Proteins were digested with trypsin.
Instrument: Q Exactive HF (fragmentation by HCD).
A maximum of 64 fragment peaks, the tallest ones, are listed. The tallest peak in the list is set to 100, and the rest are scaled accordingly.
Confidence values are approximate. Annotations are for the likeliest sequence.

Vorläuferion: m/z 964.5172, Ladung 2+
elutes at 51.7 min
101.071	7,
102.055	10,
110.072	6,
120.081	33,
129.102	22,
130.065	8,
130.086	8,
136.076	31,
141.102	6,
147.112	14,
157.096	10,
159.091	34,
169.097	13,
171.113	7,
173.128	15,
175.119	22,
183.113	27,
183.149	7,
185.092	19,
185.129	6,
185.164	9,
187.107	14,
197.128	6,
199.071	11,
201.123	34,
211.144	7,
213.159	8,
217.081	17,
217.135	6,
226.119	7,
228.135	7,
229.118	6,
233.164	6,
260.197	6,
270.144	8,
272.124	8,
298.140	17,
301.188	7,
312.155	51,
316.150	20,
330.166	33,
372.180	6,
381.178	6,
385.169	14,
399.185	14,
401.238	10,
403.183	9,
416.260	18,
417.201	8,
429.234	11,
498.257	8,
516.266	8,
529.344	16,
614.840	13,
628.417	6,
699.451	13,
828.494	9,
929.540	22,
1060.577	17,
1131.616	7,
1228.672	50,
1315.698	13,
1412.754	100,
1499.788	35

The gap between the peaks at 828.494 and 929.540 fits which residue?
The residue mass of threonine (T) is 101.048, which matches the gap of 101.046.

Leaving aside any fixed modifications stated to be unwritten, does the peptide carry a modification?
Nope.

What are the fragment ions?
- y1, 175.12
- y4, 416.26
- y5, 529.34
- y6, 628.42
- y7, 699.45
- y8, 828.49
- y9, 929.54
- y10, 1060.58
- y11, 1131.62
- y12, 1228.67
- y12²⁺, 614.84
- y13, 1315.70
- y14, 1412.75
- y15, 1499.79
- b2, 201.12
- b3, 330.17
- b4, 429.23
- b5, 516.27
- b2-H2O, 183.11
- b3-H2O, 312.16
- b5-H2O, 498.26
- a2, 173.13
- a4, 401.24
- internal PA-CO, 141.10
- internal SP-CO, 157.10
- internal PA, 169.10
- internal AV, 171.11
- internal SP, 185.09
- internal AL, 185.13
- internal VL-CO, 185.16
- internal VS, 187.11
- internal SE-H2O, 199.07
- internal VL, 213.16
- internal SE, 217.08
- internal EV, 229.12
- internal SPS, 272.12
- internal SEV-H2O, 298.14
- internal SEV, 316.15
- internal SEVS, 403.18
- imm E, 102.06

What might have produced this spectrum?
LSEVSPSPAMTEAVLGALR (confidence 90%)